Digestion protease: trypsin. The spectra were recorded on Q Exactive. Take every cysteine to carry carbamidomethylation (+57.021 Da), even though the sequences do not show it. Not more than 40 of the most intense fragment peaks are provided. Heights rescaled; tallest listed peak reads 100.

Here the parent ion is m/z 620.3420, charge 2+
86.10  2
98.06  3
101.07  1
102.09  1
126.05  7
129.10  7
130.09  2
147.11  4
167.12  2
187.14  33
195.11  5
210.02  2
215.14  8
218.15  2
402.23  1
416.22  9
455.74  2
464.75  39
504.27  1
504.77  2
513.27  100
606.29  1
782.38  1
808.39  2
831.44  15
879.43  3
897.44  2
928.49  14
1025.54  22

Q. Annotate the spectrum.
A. y1+ +K = 147.11; y2+ +A = 218.15; y5+ +EQM = 606.29; y7+ +PK = 831.44; y7++ = 416.22; y8+ +P = 928.49; y8++ = 464.75; y9+ +P = 1025.54; y9++ = 513.27; b2+ +TI = 215.14; y1-H2O+ = 129.10; y1-NH3+ = 130.09; y8-H2O++ = 455.74; y9-H2O++ = 504.27; a2+ = 187.14; int PP-CO = 167.12; int PP = 195.11; imm. L/I = 86.10; imm. Q = 101.07

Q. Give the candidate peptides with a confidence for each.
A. TIPPPKEQMAK, firm, 99%

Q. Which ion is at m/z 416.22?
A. Peak at m/z 416.22, assigned y7++: the last 7 residues (PKEQMAK), charge 2+.

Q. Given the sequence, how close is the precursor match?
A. Error +0.1 ppm vs. calculated m/z 620.3419.

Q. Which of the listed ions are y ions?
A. y1, y2, y5, y7, y8 and y9.

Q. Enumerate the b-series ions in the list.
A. b2.